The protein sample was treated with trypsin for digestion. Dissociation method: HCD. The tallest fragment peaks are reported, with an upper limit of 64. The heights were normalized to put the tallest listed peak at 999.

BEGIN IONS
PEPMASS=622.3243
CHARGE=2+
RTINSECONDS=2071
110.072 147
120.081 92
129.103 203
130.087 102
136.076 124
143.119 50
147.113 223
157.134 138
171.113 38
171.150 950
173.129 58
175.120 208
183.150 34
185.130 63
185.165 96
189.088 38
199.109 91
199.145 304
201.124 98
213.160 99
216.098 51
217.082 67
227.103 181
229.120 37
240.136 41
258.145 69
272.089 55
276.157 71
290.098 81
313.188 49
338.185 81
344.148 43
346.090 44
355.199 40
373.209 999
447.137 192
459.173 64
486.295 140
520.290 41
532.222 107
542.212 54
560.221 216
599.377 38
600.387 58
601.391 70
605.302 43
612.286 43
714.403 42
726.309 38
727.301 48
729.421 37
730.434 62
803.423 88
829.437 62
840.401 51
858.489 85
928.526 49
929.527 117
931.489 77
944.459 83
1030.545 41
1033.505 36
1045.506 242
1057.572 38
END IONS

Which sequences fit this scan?
VVTEDDIVPEK, 0.98

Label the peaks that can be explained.
147.113 is y1, 276.157 is y2, 373.209 is y3, 944.459 is y8, 1045.506 is y9, 199.145 is b2, 129.103 is y1-H2O, 130.087 is y1-NH3, 258.145 is y2-H2O, 355.199 is y3-H2O, 171.150 is a2, 173.129 is VT-CO internal, 185.165 is IV-CO internal, 199.109 is PE-CO internal, 201.124 is VT internal, 213.160 is IV internal, 227.103 is PE internal, 229.120 is DI internal, 344.148 is DDI internal

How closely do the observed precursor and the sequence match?
m/z (calc) = 622.3245; error = -0.2 ppm.

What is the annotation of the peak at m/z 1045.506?
m/z 1045.506: y9, the last 9 residues (TEDDIVPEK), charge 1+.

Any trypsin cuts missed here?
No missed cleavages.